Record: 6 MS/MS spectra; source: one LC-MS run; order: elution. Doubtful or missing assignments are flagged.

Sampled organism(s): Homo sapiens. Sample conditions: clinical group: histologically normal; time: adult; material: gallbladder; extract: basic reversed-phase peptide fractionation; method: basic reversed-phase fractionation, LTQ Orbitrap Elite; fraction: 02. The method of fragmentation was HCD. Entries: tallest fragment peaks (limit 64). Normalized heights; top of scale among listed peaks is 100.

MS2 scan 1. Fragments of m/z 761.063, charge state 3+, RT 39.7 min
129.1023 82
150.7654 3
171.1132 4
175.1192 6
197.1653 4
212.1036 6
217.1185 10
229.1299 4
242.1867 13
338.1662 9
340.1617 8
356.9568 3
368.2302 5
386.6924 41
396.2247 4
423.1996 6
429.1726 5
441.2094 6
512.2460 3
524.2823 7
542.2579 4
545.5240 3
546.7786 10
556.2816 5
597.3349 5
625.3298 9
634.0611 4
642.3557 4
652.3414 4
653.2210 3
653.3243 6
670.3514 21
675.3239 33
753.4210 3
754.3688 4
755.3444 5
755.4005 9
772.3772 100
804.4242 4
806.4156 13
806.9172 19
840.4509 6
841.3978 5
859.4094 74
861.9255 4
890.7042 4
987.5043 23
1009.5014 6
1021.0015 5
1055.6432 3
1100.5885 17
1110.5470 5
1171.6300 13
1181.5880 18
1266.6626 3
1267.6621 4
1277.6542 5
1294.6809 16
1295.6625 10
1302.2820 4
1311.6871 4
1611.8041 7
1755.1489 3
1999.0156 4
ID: KLGNQEPGGQTALKSPPGVC[+57.0215]SR
Estimated probability: 90%
Could also be: -
Peak identities:
ion	m/z
y7+	772.3772
y8+	859.4094
y7++	386.6924
y6+	675.3239
y9+	987.5043
b6+	670.3514
y16++ 13C	806.9172
b12+	1181.5880
y10+	1100.5885
b13+	1294.6809
y16++	806.4156
y11+	1171.6300
b2+	242.1867
b11-H2O++	546.7786
b15++	755.4005
y6++	338.1662
int(PGGQ)	340.1617
b5-NH3+	524.2823
b10+	1009.5014
int(PGGQT)	441.2094
int(PGG)	212.1036
y1+	175.1192
b6-NH3+	653.3243
b13-NH3+	1277.6542
int(GNQE)	429.1726
y7-NH3+	755.3444
b11+	1110.5470
y8-H2O+	841.3978
a6+	642.3557
y17-H2O++	861.9255
y7-H2O+	754.3688
b4-NH3+	396.2247
int(LG)	171.1132
b6-H2O+	652.3414
int(PGGQTA)	512.2460

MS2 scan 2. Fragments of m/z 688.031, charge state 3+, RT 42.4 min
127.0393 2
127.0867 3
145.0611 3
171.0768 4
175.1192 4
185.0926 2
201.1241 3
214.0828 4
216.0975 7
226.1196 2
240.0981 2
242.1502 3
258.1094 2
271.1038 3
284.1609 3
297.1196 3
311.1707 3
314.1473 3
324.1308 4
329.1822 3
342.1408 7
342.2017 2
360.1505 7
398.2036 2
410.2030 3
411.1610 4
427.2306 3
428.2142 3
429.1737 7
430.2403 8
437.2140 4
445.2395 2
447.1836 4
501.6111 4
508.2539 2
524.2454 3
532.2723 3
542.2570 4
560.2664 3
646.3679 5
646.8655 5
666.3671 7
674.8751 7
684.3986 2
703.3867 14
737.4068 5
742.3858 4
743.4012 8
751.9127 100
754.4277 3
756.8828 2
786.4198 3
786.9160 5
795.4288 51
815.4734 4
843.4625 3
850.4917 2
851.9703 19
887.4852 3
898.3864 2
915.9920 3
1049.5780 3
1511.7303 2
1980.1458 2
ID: GSSGALSPGGPQAQIAPRPASR
Estimated probability: 99%
Could also be: -
Peak identities:
ion	m/z
y15++	751.9127
y16++	795.4288
y17++	851.9703
y14++	703.3867
y4+	430.2403
y15-NH3++	743.4012
y6-NH3+	666.3671
b5-H2O+	342.1408
int(SGA)	216.0975
b5+	360.1505
y13++	674.8751
y12++ 13C	646.8655
y12++	646.3679
y7-NH3+	737.4068
y16-NH3++	786.9160
b3-H2O+	214.0828
b7-H2O+	542.2570
y1+	175.1192
int(PGGPQ)	437.2140
y18++	887.4852
int(SGAL)	329.1822
b2+	145.0611
y17-NH3++	843.4625
int(QI)	242.1502
y7+	754.4277
b4-H2O+	271.1038
b7+	560.2664
int(LS)	201.1241
y16-H2O++	786.4198
a7+	532.2723
y19++	915.9920
y10-NH3+	1049.5780
y6++	342.2017
int(PGGPQA)	508.2539
int(PQ)	226.1196
int(SP)	185.0926
y8-NH3+	850.4917

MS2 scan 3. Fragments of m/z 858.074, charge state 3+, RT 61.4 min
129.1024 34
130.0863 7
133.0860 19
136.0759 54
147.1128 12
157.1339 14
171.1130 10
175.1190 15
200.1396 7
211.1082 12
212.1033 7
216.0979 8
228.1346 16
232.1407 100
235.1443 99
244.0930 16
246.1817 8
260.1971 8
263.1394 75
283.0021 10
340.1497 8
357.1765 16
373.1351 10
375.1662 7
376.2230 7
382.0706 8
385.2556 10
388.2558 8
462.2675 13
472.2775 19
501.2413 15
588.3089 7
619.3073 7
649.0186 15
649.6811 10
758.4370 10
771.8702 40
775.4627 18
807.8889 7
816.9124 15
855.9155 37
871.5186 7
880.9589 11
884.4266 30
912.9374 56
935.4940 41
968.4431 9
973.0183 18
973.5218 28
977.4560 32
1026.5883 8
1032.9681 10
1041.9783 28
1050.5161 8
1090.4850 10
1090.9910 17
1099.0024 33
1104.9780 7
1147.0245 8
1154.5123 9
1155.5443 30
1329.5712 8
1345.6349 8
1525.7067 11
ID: YVLNEEGGPAPVC[+57.0215]SLEAERGPDGR
Estimated probability: 90%
Could also be: -
Peak identities:
ion	m/z
y2+	232.1407
a2+	235.1443
b2+	263.1394
y18++	912.9374
immonium Y	136.0759
y14++	771.8702
y16++	855.9155
y21++	1099.0024
y19++	977.4560
y22++	1155.5443
y17++	884.4266
y20++	1041.9783
y21-NH3++ 13C	1090.9910
int(NE)	244.0930
int(LNE)	357.1765
int(LN)	228.1346
y1+	175.1190
y5+	501.2413
y14-NH3+	1525.7067
y20-H2O++	1032.9681
y21-NH3++	1090.4850
int(NEE)	373.1351
int(NE-CO)	216.0979
y22-NH3++	1147.0245
int(LN-CO)	200.1396
b5+	619.3073
b3+	376.2230
int(GGP)	212.1033

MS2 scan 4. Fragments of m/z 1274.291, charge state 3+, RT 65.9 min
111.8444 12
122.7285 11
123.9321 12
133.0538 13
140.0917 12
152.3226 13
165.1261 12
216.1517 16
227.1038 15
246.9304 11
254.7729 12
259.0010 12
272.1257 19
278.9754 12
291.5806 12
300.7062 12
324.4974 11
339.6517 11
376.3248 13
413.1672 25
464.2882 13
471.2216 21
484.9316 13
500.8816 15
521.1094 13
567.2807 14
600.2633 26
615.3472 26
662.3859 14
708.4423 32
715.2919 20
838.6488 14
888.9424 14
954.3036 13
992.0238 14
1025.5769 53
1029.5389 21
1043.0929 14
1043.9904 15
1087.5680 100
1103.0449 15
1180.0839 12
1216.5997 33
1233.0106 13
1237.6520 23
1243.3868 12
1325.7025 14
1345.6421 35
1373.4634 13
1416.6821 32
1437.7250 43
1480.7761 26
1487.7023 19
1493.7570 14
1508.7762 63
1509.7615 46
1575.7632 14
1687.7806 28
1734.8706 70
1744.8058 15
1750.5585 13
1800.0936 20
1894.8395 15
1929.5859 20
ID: IVERPLPGYPDAEAPEPSSAGAQAAEEPSGAGSEELIK with an M+1 precursor
Estimated probability: 65%
Could also be: IVERPLPGYPDAEAPEPSSAGAQ[+0.9840]AAEEPSGAGSEELIK (confidence 25%)
Peak identities (first sequence):
ion	m/z
y11+	1087.5680
b16+	1734.8706
b14+	1508.7762
b9+	1025.5769
b13+	1437.7250
y13+	1345.6421
y12+	1216.5997
b6+	708.4423
y14+	1416.6821
a14+	1480.7761
int(PDAE)	413.1672
b11+	1237.6520
int(PSSAGA)	471.2216
int(AEA)	272.1257
y15+	1487.7023
b22++	1103.0449

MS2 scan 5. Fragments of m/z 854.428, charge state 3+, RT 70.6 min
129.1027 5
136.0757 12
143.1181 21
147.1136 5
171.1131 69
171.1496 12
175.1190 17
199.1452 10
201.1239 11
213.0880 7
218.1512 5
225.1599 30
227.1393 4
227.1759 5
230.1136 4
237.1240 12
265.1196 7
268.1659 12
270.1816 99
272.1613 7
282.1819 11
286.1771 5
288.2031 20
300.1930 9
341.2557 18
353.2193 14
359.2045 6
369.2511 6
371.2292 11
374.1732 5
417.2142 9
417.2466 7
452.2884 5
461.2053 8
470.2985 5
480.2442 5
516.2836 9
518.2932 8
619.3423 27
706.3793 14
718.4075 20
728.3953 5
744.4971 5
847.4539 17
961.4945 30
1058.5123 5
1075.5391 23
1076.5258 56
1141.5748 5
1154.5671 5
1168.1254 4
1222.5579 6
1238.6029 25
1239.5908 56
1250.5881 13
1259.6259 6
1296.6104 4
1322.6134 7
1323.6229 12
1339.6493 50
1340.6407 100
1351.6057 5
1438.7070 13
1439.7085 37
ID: [+42.0106]-NC[+57.0215]PRGARVAVVTYNNEVTTEIR
Estimated probability: 90%
Could also be: -
Peak identities:
ion	m/z
int(VAV)	270.1816
y11+	1339.6493
y8+	961.4945
y5+	619.3423
y10+	1238.6029
y9+	1075.5391
y2+	288.2031
y6+	718.4075
y1+	175.1190
y7+	847.4539
y12+	1438.7070
immonium Y	136.0757
int(VVT-H2O)	282.1819
int(AVVT)	371.2292
int(VVT)	300.1930
y4+	518.2932
y11-NH3+	1322.6134
y3+	417.2466
int(VAVV)	369.2511
y9-NH3+	1058.5123

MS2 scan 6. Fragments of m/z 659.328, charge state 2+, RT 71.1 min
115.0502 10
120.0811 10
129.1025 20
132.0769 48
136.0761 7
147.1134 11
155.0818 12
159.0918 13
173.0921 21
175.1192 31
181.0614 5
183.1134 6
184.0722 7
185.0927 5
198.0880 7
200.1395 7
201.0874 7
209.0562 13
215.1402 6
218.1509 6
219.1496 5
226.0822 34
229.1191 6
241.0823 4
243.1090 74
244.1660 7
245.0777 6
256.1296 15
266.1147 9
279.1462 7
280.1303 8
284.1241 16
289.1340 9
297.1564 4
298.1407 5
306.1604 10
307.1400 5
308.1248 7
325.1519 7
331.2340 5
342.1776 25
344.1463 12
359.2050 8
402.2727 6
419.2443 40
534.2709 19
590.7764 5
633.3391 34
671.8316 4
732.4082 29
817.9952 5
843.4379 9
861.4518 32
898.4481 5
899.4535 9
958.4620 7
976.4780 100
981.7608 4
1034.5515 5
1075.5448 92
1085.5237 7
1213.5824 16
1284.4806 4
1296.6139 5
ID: [+43.0058]-AQVDEVVDIMR
Estimated probability: 99%
Could also be: -
Peak identities:
ion	m/z
y8+	976.4780
y9+	1075.5448
b2+	243.1090
y3+	419.2443
b2-NH3+	226.0822
y5+	633.3391
y7+	861.4518
y1+	175.1192
y6+	732.4082
b3+	342.1776
y4+	534.2709
int(VDE)	344.1463
b1+	115.0502
y2+	306.1604
y2-NH3+	289.1340
y7-H2O+	843.4379
b3-NH3+	325.1519
y8-H2O+	958.4620
int(DE)	245.0777
int(EV)	229.1191